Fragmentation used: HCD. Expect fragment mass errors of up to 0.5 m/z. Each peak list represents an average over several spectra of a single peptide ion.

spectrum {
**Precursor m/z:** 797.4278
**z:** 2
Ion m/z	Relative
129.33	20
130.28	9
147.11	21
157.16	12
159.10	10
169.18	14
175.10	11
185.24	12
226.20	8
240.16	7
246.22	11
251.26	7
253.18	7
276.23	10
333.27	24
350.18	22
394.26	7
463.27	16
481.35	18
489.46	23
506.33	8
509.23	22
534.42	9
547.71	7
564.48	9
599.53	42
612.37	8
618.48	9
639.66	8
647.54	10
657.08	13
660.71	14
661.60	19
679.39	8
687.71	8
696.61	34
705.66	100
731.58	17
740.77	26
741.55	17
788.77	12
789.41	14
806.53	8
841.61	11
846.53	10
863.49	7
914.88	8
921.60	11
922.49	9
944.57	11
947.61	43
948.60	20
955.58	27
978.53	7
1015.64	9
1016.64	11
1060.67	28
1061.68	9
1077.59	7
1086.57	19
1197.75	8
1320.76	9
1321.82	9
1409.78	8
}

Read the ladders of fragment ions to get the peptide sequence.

Precursor m/z 797.4278 at 2+ works out to 1592.841 Da neutral mass.

From a start of water plus a proton (19.018), the y ions read from the C-terminal end:
y1 147.11: +128.09 = K/Q
y2 246.22: +99.11 = V
y3 333.27: +87.05 = S
y(n) 489.46: +156.19 = maybe R, or G + V; order not shown
y(n) 618.48: +129.02 = E
y(n) 731.58: +113.10 = L/I
y(n) 846.53: +114.95 = D
y(n) 947.61: +101.08 = T
y(n) 1060.67: +113.06 = L/I
y(n) 1197.75: +137.08 = H
y(n) 1409.78: +212.03 = maybe D + P, or L/I + V; order not shown
Between the last y ion and the whole peptide (MH+): 184.07 = maybe A + L/I, or P + S; order not shown

For the b series, read from the N-terminus and start from a proton (1.007):
b2 185.24: +184.23 = maybe A + L/I, or P + S; order not shown
b(n) 534.42: +349.18 = maybe W + Y; order not shown
b(n) 647.54: +113.12 = L/I
b(n) 863.49: +215.95 = maybe C + L/I, or D + T, or E + S; order not shown

These singly charged ions give only part of the sequence: [184.23][212.03]HLTDLE[156.19]SV(K/Q). L stands for leucine or isoleucine, which have the same mass.

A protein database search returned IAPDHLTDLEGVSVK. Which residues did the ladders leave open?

Gap 184.23 -> IA (184.121)
Gap 212.03 -> PD (212.080)
Gap 156.19 -> GV (156.090)
Whole peptide: calculated 1592.841 Da, measured 1592.841.

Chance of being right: 0.99
Peak identities: y1 (147.11); y2 (246.22); y3 (333.27); y5 (489.46); y6 (618.48); y7 (731.58); y8 (846.53); y9 (947.61); y10 (1060.67); y11 (1197.75); y11²⁺ (599.53); y12²⁺ (657.08); y13 (1409.78); y13²⁺ (705.66); b2 (185.24); b5 (534.42); b6 (647.54); b8 (863.49); y13-H2O²⁺ (696.61); a2 (157.16); a5 (506.33); a10 (1077.59); a13 (1320.76); prec-H2O²⁺ (788.77); y9 13C (948.60); y10 13C (1061.68)